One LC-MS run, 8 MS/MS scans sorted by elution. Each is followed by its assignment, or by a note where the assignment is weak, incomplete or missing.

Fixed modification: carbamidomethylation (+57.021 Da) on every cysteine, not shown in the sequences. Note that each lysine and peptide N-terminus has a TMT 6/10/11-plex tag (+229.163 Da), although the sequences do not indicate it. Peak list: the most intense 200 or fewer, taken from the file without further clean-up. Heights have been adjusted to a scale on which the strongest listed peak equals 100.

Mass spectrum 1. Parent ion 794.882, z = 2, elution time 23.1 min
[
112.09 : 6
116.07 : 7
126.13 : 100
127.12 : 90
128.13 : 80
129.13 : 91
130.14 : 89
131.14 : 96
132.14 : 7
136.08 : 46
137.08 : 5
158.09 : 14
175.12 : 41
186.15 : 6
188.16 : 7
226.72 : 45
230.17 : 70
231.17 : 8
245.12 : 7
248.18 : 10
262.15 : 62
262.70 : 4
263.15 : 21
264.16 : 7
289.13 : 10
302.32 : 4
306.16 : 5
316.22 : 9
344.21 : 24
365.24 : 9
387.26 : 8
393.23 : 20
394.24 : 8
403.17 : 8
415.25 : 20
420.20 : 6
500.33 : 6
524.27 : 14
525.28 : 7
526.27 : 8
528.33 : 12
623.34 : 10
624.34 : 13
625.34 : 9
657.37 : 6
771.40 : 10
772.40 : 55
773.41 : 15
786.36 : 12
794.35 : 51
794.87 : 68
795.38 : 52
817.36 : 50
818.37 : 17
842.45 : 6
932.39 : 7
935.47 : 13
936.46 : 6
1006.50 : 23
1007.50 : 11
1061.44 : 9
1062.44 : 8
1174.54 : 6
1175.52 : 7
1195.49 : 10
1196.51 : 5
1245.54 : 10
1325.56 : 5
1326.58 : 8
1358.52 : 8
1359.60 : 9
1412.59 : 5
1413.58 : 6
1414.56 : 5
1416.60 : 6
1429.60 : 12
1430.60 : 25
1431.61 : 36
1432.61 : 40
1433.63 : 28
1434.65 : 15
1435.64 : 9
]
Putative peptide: NALEN[Deamidated]YAYNMR
Reliability: confident
Runners-up: none
Residues the ladder does not order: none
Peaks accounted for:
* 112.09 = imm. R-NH3
* 126.13 = reporter
* 127.12 = reporter
* 128.13 = reporter
* 129.13 = reporter
* 130.14 = reporter
* 131.14 = reporter
* 132.14 = reporter M+1
* 136.08 = imm. Y
* 137.08 = imm. Y M+1
* 158.09 = y1-NH3
* 175.12 = y1
* 230.17 = cleaved tag
* 231.17 = cleaved tag M+1
* 289.13 = y2-NH3
* 306.16 = y2
* 316.22 = a1
* 344.21 = b1
* 387.26 = a2
* 403.17 = y3-NH3
* 415.25 = b2
* 420.20 = y3
* 500.33 = a3
* 528.33 = b3
* 657.37 = b4
* 772.40 = b5
* 773.41 = b5 M+1
* 786.36 = precursor-NH3++
* 794.87 = precursor++
* 795.38 = precursor++ M+1
* 817.36 = y6
* 818.37 = y6 M+1
* 932.39 = y7
* 935.47 = b6
* 936.46 = b6 M+1
* 1006.50 = b7
* 1007.50 = b7 M+1
* 1061.44 = y8
* 1062.44 = y8 M+1
* 1174.54 = y9
* 1245.54 = y10

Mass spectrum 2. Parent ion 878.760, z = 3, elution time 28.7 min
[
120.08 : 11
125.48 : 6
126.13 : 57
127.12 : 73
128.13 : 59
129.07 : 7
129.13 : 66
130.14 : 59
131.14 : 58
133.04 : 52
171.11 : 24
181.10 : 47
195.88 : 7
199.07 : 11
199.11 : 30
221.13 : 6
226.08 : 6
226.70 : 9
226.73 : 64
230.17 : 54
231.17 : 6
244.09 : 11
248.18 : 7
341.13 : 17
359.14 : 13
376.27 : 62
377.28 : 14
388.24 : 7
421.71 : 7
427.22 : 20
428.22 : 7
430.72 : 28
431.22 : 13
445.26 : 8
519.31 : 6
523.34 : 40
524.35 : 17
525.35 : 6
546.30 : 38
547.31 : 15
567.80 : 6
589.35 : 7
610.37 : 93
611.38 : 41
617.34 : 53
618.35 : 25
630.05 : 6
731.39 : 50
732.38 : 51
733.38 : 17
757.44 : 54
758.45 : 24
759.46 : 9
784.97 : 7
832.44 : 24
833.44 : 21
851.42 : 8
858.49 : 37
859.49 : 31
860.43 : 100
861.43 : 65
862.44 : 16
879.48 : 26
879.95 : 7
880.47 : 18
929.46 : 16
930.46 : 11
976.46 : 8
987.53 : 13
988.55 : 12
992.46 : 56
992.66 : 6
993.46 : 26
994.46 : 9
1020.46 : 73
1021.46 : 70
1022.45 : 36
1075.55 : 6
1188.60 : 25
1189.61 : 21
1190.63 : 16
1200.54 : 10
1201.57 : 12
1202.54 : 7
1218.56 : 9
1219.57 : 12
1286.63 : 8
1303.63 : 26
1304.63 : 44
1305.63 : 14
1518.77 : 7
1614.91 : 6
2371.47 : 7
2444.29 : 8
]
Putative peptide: GTGTAN[Deamidated]QCPTIDGGSETFSFK
Reliability: leaning
Runners-up: GTGTANQ[Deamidated]CPTIDGGSETFSFK (doubtful)
Too few site-determining ions to place the modification firmly.
Peaks accounted for (top candidate):
* 120.08 = imm. F
* 126.13 = reporter
* 127.12 = reporter
* 128.13 = reporter
* 129.13 = reporter
* 130.14 = reporter
* 131.14 = reporter
* 133.04 = imm. C(cam)
* 171.11 = internal-PT-CO
* 181.10 = internal-PT-H2O
* 199.11 = internal-PT
* 230.17 = cleaved tag
* 231.17 = cleaved tag M+1
* 244.09 = internal-N[Deamidated]Q
* 341.13 = internal-CPT-H2O
* 359.14 = internal-CPT
* 376.27 = y1
* 377.28 = y1 M+1
* 388.24 = b2
* 427.22 = internal-PTID
* 428.22 = internal-PTID M+1
* 445.26 = b3
* 523.34 = y2
* 524.35 = y2 M+1
* 525.35 = y2 M+2
* 546.30 = b4
* 547.31 = b4 M+1
* 589.35 = a5
* 610.37 = y3
* 611.38 = y3 M+1
* 617.34 = b5
* 618.35 = b5 M+1
* 757.44 = y4
* 758.45 = y4 M+1
* 832.44 = a7
* 833.44 = a7 M+1
* 858.49 = y5
* 859.49 = y5 M+1
* 860.43 = b7
* 861.43 = b7 M+1
* 862.44 = b7 M+2
* 987.53 = y6
* 988.55 = y6 M+1
* 992.46 = a8
* 993.46 = a8 M+1
* 994.46 = a8 M+2
* 1020.46 = b8
* 1021.46 = b8 M+1
* 1022.45 = b8 M+2
* 1188.60 = y9
* 1189.61 = y9 M+1
* 1190.63 = y9 M+2
* 1200.54 = b10-H2O
* 1201.57 = b10-H2O M+1
* 1218.56 = b10
* 1219.57 = b10 M+1
* 1303.63 = y10

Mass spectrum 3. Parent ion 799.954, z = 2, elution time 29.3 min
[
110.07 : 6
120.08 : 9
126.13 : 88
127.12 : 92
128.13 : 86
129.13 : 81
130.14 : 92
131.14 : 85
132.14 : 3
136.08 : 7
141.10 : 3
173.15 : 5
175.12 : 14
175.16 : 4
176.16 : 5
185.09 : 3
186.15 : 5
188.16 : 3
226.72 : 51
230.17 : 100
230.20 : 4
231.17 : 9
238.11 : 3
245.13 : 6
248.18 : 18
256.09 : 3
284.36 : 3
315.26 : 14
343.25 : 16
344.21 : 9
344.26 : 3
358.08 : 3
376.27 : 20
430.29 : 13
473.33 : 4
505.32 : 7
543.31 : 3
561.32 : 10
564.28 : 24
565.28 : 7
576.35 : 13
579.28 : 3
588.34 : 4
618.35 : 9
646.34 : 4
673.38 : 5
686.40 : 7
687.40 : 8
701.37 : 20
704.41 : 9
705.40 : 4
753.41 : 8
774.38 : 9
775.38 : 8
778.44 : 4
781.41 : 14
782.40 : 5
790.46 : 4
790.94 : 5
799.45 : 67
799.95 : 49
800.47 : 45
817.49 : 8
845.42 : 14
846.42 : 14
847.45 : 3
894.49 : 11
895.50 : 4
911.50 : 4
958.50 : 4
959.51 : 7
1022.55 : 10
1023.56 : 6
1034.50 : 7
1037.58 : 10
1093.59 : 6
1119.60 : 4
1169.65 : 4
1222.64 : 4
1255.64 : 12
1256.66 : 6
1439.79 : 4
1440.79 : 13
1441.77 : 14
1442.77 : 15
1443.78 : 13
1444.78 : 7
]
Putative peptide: LSMGYLQAEK as its M+1 isotope
Reliability: confident
Runners-up: none
Residues the ladder does not order: none
Peaks accounted for:
* 126.13 = reporter
* 127.12 = reporter
* 128.13 = reporter
* 129.13 = reporter
* 130.14 = reporter
* 131.14 = reporter
* 132.14 = reporter M+1
* 136.08 = imm. Y
* 230.17 = cleaved tag
* 231.17 = cleaved tag M+1
* 315.26 = a1
* 343.25 = b1
* 344.26 = b1 M+1
* 376.27 = y1
* 430.29 = b2
* 505.32 = y2
* 543.31 = b3-H2O
* 561.32 = b3
* 576.35 = y3
* 618.35 = b4
* 686.40 = y4-H2O
* 687.40 = y4-H2O M+1
* 704.41 = y4
* 705.40 = y4 M+1
* 753.41 = a5
* 781.41 = b5
* 782.40 = b5 M+1
* 790.46 = precursor-H2O++
* 790.94 = precursor-NH3++
* 799.45 = precursor++
* 799.95 = precursor++ M+1
* 817.49 = y5
* 894.49 = b6
* 895.50 = b6 M+1
* 1022.55 = b7
* 1023.56 = b7 M+1
* 1037.58 = y7
* 1093.59 = b8
* 1222.64 = b9
* 1255.64 = y9
* 1256.66 = y9 M+1

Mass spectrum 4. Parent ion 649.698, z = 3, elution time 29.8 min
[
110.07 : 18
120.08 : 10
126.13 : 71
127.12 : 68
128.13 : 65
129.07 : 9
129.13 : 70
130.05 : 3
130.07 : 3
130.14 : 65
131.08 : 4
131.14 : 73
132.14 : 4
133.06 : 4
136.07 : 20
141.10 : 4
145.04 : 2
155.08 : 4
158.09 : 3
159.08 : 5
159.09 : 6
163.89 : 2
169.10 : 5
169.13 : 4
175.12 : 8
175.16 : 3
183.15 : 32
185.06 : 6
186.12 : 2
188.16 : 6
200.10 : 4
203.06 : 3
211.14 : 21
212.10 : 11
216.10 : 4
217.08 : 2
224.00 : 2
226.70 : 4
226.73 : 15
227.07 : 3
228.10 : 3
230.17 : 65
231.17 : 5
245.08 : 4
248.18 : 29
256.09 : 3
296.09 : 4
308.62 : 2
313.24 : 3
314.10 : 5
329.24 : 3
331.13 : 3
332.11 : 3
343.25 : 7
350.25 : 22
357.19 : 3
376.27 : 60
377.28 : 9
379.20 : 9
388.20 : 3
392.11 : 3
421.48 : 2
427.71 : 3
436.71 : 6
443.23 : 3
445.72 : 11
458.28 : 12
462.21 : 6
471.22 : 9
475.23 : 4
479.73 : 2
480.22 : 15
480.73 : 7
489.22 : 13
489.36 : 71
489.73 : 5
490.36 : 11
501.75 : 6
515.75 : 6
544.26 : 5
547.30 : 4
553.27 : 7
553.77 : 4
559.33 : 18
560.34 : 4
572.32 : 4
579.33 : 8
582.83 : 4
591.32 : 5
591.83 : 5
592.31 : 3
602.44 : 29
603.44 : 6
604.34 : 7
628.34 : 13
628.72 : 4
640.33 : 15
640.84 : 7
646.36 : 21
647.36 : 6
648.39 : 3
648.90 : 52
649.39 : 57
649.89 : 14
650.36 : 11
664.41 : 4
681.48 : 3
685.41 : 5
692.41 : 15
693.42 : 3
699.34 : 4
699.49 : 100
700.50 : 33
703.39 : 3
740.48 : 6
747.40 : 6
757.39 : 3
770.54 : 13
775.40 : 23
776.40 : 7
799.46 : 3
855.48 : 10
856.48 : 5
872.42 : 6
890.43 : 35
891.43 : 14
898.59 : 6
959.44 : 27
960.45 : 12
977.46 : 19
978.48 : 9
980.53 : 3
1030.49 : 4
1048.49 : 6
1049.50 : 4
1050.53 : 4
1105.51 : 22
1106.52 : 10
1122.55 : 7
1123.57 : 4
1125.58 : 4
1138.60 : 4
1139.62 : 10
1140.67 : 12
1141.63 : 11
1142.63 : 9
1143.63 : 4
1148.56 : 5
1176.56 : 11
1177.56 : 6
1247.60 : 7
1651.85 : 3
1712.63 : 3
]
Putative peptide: LDTSEDSAGAAPLLK as its M+1 isotope
Reliability: confident
Runners-up: none
Residues the ladder does not order: none
Peaks accounted for:
* 126.13 = reporter
* 127.12 = reporter
* 128.13 = reporter
* 129.07 = internal-AG
* 129.13 = reporter
* 130.14 = reporter
* 131.08 = internal-SA-CO
* 131.14 = reporter
* 132.14 = reporter M+1
* 141.10 = internal-AP-CO
* 159.08 = internal-SA
* 169.10 = internal-AP
* 183.15 = internal-PL-CO
* 185.06 = internal-DS-H2O
* 200.10 = internal-AGA
* 203.06 = internal-DS
* 211.14 = internal-PL
* 216.10 = internal-SAG
* 217.08 = internal-DT
* 227.07 = internal-ED-H2O
* 230.17 = cleaved tag
* 231.17 = cleaved tag M+1
* 245.08 = internal-ED
* 314.10 = internal-SED-H2O
* 331.13 = internal-DSAG
* 332.11 = internal-SED
* 343.25 = b1
* 350.25 = y4++
* 376.27 = y1
* 377.28 = y1 M+1
* 458.28 = b2
* 489.36 = y2
* 490.36 = y2 M+1
* 559.33 = b3
* 560.34 = b3 M+1
* 602.44 = y3
* 603.44 = y3 M+1
* 628.34 = b4-H2O
* 646.36 = b4
* 647.36 = b4 M+1
* 681.48 = y4-H2O
* 699.49 = y4
* 700.50 = y4 M+1
* 747.40 = a5
* 757.39 = b5-H2O
* 770.54 = y5
* 775.40 = b5
* 776.40 = b5 M+1
* 872.42 = b6-H2O
* 890.43 = b6
* 891.43 = b6 M+1
* 898.59 = y7
* 959.44 = b7-H2O
* 960.45 = b7-H2O M+1
* 977.46 = b7
* 978.48 = b7 M+1
* 1030.49 = b8-H2O
* 1048.49 = b8
* 1049.50 = b8 M+1
* 1105.51 = b9
* 1106.52 = b9 M+1
* 1148.56 = a10
* 1176.56 = b10
* 1177.56 = b10 M+1
* 1247.60 = b11

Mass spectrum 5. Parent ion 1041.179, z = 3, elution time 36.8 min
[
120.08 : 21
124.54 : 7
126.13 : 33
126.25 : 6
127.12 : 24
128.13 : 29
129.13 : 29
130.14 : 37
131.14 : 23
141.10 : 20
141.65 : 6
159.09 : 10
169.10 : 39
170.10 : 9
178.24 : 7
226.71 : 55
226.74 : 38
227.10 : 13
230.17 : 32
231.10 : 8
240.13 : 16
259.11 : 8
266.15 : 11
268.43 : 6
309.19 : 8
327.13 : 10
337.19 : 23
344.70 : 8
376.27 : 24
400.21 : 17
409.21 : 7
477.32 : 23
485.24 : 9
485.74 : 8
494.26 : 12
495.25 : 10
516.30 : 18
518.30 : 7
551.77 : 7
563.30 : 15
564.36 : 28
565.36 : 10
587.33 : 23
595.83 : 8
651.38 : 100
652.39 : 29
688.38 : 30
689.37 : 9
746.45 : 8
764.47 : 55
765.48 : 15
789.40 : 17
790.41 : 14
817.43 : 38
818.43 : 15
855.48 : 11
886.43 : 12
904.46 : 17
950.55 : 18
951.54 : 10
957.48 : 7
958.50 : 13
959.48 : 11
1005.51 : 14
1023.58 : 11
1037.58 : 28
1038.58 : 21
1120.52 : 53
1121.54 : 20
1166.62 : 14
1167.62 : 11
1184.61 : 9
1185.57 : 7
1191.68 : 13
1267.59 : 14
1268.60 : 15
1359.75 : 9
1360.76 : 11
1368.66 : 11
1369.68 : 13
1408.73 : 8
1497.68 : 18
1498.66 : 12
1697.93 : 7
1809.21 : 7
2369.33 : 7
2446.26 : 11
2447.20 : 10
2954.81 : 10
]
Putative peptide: SAQATESTDFTELTNQESWLSSTK as its M+2 isotope
Reliability: leaning
Runners-up: SAQATESTDFTELTN[Deamidated]QESWLSSTK as its M+1 isotope (doubtful)
A deamidated peptide is hard to tell from a heavier isotope of the unmodified one.
Source protein: ATP citrate synthase (AXX17_At1g09340, A0A178WAZ4)
Peaks accounted for (top candidate):
* 120.08 = imm. F
* 126.13 = reporter
* 127.12 = reporter
* 128.13 = reporter
* 129.13 = reporter
* 130.14 = reporter
* 131.14 = reporter
* 159.09 = imm. W
* 230.17 = cleaved tag
* 231.10 = internal-TE
* 376.27 = y1
* 477.32 = y2
* 516.30 = b3
* 564.36 = y3
* 565.36 = y3 M+1
* 587.33 = b4
* 651.38 = y4
* 652.39 = y4 M+1
* 688.38 = b5
* 689.37 = b5 M+1
* 746.45 = y5-H2O
* 764.47 = y5
* 765.48 = y5 M+1
* 817.43 = b6
* 818.43 = b6 M+1
* 886.43 = b7-H2O
* 904.46 = b7
* 950.55 = y6
* 951.54 = y6 M+1
* 1005.51 = b8
* 1037.58 = y7
* 1038.58 = y7 M+1
* 1120.52 = b9
* 1121.54 = b9 M+1
* 1166.62 = y8
* 1167.62 = y8 M+1
* 1267.59 = b10
* 1268.60 = b10 M+1
* 1368.66 = b11
* 1369.68 = b11 M+1
* 1408.73 = y10
* 1497.68 = b12
* 1498.66 = b12 M+1

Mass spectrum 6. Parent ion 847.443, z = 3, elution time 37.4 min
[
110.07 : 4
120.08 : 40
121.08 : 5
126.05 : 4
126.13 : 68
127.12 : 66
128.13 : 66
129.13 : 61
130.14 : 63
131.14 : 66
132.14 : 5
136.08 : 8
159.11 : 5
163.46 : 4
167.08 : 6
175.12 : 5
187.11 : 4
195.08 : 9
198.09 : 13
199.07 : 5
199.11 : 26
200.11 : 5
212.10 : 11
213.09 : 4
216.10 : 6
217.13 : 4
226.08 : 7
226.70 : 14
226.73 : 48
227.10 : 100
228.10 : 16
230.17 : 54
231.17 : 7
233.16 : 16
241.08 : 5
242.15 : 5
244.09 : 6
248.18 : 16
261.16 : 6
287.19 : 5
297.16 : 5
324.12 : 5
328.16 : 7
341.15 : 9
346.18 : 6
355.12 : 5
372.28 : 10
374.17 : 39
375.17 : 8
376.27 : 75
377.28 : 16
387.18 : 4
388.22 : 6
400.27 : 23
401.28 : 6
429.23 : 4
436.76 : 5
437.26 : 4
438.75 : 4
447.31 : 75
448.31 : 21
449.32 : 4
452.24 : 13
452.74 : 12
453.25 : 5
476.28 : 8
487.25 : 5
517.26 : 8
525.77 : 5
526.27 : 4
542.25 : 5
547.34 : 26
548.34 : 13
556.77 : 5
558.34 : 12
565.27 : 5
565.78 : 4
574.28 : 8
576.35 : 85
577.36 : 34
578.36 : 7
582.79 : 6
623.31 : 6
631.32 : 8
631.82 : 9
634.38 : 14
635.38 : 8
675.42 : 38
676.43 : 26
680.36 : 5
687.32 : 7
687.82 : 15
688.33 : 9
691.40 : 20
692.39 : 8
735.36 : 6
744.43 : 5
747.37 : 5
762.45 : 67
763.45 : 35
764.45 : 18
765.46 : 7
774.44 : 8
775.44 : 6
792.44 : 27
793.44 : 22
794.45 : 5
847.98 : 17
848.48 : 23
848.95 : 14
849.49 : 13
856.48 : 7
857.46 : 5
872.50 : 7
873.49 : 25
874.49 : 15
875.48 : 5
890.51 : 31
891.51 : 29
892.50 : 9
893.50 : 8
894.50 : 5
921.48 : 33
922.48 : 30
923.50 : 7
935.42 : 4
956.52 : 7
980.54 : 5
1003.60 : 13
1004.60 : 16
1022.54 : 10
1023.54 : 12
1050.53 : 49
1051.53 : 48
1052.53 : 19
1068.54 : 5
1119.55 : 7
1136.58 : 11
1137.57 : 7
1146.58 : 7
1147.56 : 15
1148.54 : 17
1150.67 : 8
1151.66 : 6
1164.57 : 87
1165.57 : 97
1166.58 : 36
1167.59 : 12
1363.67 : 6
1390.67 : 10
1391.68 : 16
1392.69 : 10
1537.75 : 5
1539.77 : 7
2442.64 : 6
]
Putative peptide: GIFSGTEENPEFIQSVEAK
Reliability: confident
Runners-up: none
Source protein: Rhodanese-like domain-containing protein 14, chloroplastic (At4g27700, Q94A65)
Cleavage: one end was not made by the enzyme
Residues the ladder does not order: P10-E11
Peaks accounted for:
* 120.08 = imm. F
* 121.08 = imm. F M+1
* 126.13 = reporter
* 127.12 = reporter
* 128.13 = reporter
* 129.13 = reporter
* 130.14 = reporter
* 131.14 = reporter
* 132.14 = reporter M+1
* 159.11 = internal-SV-CO
* 187.11 = internal-SV
* 198.09 = internal-QS-H2O
* 199.11 = internal-PE-CO
* 200.11 = internal-PE-CO M+1
* 212.10 = internal-NP
* 216.10 = internal-QS
* 226.08 = internal-EN-H2O
* 227.10 = internal-PE
* 228.10 = internal-PE M+1
* 230.17 = cleaved tag
* 231.17 = cleaved tag M+1
* 233.16 = internal-IF-CO
* 242.15 = internal-IQ
* 244.09 = internal-EN
* 261.16 = internal-IF
* 287.19 = b1
* 341.15 = internal-ENP
* 372.28 = a2
* 374.17 = internal-PEF
* 375.17 = internal-PEF M+1
* 376.27 = y1
* 377.28 = y1 M+1
* 400.27 = b2
* 401.28 = b2 M+1
* 436.76 = y6-H2O++
* 437.26 = y6-H2O++ M+1
* 447.31 = y2
* 448.31 = y2 M+1
* 449.32 = y2 M+2
* 487.25 = internal-PEFI
* 547.34 = b3
* 548.34 = b3 M+1
* 558.34 = y3-H2O
* 576.35 = y3
* 577.36 = y3 M+1
* 578.36 = y3 M+2
* 634.38 = b4
* 635.38 = b4 M+1
* 675.42 = y4
* 676.43 = y4 M+1
* 691.40 = b5
* 692.39 = b5 M+1
* 762.45 = y5
* 763.45 = y5 M+1
* 764.45 = a6
* 765.46 = a6 M+1
* 774.44 = b6-H2O
* 775.44 = b6-H2O M+1
* 792.44 = b6
* 793.44 = b6 M+1
* 794.45 = b6 M+2
* 872.50 = y6-H2O
* 873.49 = y6-NH3
* 874.49 = y6-NH3 M+1
* 875.48 = y6-NH3 M+2
* 890.51 = y6
* 891.51 = y6 M+1
* 892.50 = y6 M+2
* 893.50 = a7
* 894.50 = a7 M+1
* 921.48 = b7
* 922.48 = b7 M+1
* 1003.60 = y7
* 1004.60 = y7 M+1
* 1022.54 = a8
* 1023.54 = a8 M+1
* 1050.53 = b8
* 1051.53 = b8 M+1
* 1052.53 = b8 M+2
* 1136.58 = a9
* 1147.56 = b9-NH3
* 1150.67 = y8
* 1151.66 = y8 M+1
* 1164.57 = b9
* 1165.57 = b9 M+1
* 1166.58 = b9 M+2
* 1167.59 = b9 M+3
* 1390.67 = b11
* 1391.68 = b11 M+1
* 1392.69 = b11 M+2
* 1537.75 = b12

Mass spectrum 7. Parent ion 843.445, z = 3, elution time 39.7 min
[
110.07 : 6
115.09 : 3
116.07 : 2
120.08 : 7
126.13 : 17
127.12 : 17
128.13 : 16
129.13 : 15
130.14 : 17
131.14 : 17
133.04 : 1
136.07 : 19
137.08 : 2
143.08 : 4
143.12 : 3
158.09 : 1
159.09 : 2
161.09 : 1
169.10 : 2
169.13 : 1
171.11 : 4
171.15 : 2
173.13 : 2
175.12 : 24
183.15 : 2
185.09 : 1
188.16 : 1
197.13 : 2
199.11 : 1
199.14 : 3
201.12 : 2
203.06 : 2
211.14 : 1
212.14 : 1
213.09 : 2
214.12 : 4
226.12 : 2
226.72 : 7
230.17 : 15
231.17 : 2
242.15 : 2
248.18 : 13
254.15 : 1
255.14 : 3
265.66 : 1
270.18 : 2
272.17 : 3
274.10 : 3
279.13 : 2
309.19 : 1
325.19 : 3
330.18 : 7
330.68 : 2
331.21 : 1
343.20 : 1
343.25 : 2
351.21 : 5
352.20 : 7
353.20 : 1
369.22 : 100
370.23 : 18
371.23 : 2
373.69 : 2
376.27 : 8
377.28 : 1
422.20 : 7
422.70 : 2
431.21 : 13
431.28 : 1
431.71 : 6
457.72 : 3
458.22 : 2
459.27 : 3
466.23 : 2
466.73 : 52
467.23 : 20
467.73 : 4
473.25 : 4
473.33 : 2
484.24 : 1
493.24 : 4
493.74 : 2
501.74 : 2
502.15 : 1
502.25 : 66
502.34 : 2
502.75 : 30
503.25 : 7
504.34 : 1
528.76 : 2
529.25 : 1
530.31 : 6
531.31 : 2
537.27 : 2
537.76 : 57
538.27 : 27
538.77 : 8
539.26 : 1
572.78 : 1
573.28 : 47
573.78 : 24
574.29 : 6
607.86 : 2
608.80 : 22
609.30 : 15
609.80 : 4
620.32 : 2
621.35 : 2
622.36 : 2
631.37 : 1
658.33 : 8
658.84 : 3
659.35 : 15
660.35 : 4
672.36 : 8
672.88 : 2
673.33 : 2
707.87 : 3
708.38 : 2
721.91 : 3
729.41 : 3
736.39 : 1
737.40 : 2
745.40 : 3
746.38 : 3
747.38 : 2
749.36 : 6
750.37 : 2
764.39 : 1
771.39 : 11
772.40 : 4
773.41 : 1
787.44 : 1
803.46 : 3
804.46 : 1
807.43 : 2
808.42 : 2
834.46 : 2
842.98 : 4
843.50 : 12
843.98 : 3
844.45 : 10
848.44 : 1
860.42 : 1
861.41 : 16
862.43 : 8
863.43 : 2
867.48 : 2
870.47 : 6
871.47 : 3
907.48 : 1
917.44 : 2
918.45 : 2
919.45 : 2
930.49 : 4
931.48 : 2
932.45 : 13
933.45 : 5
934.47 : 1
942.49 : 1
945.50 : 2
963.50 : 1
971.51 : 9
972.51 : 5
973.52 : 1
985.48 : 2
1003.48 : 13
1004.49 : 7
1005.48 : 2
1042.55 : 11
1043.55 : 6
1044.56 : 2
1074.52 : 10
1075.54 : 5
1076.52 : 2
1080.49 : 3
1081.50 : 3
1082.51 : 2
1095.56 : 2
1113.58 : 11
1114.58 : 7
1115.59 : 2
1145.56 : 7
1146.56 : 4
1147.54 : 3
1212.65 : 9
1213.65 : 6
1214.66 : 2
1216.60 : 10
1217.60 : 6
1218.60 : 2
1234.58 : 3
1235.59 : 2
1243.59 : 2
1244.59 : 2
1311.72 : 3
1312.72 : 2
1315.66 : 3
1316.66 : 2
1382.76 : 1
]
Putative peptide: TQAESDAAAAAVVAATVVSTDPPR as its M+1 isotope
Reliability: confident
Runners-up: none
Residues the ladder does not order: V18-T20
Peaks accounted for:
* 126.13 = reporter
* 127.12 = reporter
* 128.13 = reporter
* 129.13 = reporter
* 130.14 = reporter
* 131.14 = reporter
* 158.09 = y1-NH3
* 175.12 = y1
* 214.12 = internal-AAA
* 230.17 = cleaved tag
* 231.17 = cleaved tag M+1
* 242.15 = internal-AAV
* 255.14 = y2-NH3
* 270.18 = internal-AVV
* 272.17 = y2
* 274.10 = internal-SDA
* 331.21 = b1
* 343.20 = internal-VAAT
* 351.21 = y3-H2O
* 352.20 = y3-NH3
* 353.20 = y3-NH3 M+1
* 369.22 = y3
* 370.23 = y3 M+1
* 371.23 = internal-ATVV
* 431.28 = a2
* 459.27 = b2
* 466.23 = y4-H2O
* 484.24 = y4
* 530.31 = b3
* 531.31 = b3 M+1
* 631.37 = a4
* 659.35 = b4
* 660.35 = b4 M+1
* 746.38 = b5
* 747.38 = b5 M+1
* 771.39 = y7
* 772.40 = y7 M+1
* 773.41 = y7 M+2
* 861.41 = b6
* 870.47 = y8
* 871.47 = y8 M+1
* 932.45 = b7
* 933.45 = b7 M+1
* 971.51 = y9
* 972.51 = y9 M+1
* 973.52 = y9 M+2
* 985.48 = b8-H2O
* 1003.48 = b8
* 1004.49 = b8 M+1
* 1005.48 = b8 M+2
* 1042.55 = y10
* 1043.55 = y10 M+1
* 1044.56 = y10 M+2
* 1074.52 = b9
* 1075.54 = b9 M+1
* 1113.58 = y11
* 1114.58 = y11 M+1
* 1115.59 = y11 M+2
* 1145.56 = b10
* 1146.56 = b10 M+1
* 1212.65 = y12
* 1213.65 = y12 M+1
* 1214.66 = y12 M+2
* 1216.60 = b11
* 1217.60 = b11 M+1
* 1218.60 = b11 M+2
* 1311.72 = y13
* 1312.72 = y13 M+1
* 1315.66 = b12
* 1316.66 = b12 M+1
* 1382.76 = y14

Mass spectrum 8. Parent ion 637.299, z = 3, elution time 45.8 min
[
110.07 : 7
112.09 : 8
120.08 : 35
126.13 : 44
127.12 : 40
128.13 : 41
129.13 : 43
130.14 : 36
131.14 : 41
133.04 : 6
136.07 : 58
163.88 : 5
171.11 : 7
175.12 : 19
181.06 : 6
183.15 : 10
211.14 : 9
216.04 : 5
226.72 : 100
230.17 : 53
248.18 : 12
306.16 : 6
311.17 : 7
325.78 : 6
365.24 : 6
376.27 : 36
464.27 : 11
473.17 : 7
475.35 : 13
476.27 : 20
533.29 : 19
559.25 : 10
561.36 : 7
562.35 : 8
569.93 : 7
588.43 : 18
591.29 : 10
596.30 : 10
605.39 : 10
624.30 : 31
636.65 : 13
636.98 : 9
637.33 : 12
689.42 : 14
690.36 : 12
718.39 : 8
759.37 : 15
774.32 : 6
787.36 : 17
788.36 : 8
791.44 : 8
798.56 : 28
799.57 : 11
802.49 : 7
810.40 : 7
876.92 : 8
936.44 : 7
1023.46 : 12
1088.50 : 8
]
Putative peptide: SFCYVSDMVDGLMR as its M+1 isotope
Reliability: confident
Runners-up: none
Source protein: UDP-glucuronic acid decarboxylase 5 (UXS5, Q9SN95)
Residues the ladder does not order: S1-F2, G11-L12
Peaks accounted for:
* 112.09 = imm. R-NH3
* 120.08 = imm. F
* 126.13 = reporter
* 127.12 = reporter
* 128.13 = reporter
* 129.13 = reporter
* 130.14 = reporter
* 131.14 = reporter
* 133.04 = imm. C(cam)
* 136.07 = imm. Y
* 175.12 = y1
* 230.17 = cleaved tag
* 306.16 = y2
* 464.27 = b2
* 476.27 = y4
* 591.29 = y5
* 624.30 = b3
* 690.36 = y6
* 759.37 = a4
* 787.36 = b4
* 788.36 = b4 M+1
* 936.44 = y8
* 1023.46 = y9
* 1088.50 = b7

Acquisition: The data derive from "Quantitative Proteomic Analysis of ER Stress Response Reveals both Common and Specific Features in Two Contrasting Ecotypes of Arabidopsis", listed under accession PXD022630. This sample is of Arabidopsis thaliana origin. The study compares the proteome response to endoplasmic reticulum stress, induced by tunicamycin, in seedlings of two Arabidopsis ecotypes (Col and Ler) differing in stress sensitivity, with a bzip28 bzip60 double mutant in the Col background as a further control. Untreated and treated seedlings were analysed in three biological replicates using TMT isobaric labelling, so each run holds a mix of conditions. Recorded for this sample: material: whole seedlings. For digestion, trypsin was used. Spectra were recorded on Q Exactive using HCD fragmentation.